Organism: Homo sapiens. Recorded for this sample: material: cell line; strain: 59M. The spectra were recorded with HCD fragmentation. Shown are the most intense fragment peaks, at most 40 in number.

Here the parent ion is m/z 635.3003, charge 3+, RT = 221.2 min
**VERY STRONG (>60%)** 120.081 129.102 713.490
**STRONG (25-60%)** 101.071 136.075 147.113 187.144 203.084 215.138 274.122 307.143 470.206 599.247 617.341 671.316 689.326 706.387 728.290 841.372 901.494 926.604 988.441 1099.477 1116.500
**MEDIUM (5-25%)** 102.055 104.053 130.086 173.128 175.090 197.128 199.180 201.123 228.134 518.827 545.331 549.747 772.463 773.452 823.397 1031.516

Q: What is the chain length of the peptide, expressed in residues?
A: It has 16 residues.

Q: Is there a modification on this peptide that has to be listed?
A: Yes; carbamidomethylation on C15.

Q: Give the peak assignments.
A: imm(F) = 120.081 | y1-H2O = 129.102 | y1 = 147.113 | y5 = 728.290 | y7 = 988.441 | y8 = 1116.500 | imm(Q) = 101.071 | imm(Y) = 136.075 | y8-NH3 = 1099.477 | y6 = 841.372 | y2 = 307.143 | b7 = 689.326 | b7-H2O = 671.316 | b2 = 203.084 | y4 = 599.247 | b3 = 274.122 | y3 = 470.206 | imm(M) = 104.053 | y1-NH3 = 130.086 | a2 = 175.090 | imm(E) = 102.055 | int(IS) = 201.123 | int(IS-CO) = 173.128 | y8-H2O(2+) = 549.747 | int(VQ) = 228.134

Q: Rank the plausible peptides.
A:
1) MAAISNTVQFLEEYC(cam)K (99%)

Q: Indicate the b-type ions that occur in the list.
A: b2, b3 and b7.

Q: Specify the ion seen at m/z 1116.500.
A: Ion: y8. m/z: 1116.500. Corresponds to the last 8 residues (QFLEEYCK), charge 1+.

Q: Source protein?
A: Tripartite motif-containing protein 16-like protein (TRIM16L, Q309B1), residues 56 to 71; number of other genes with the same peptide: 1.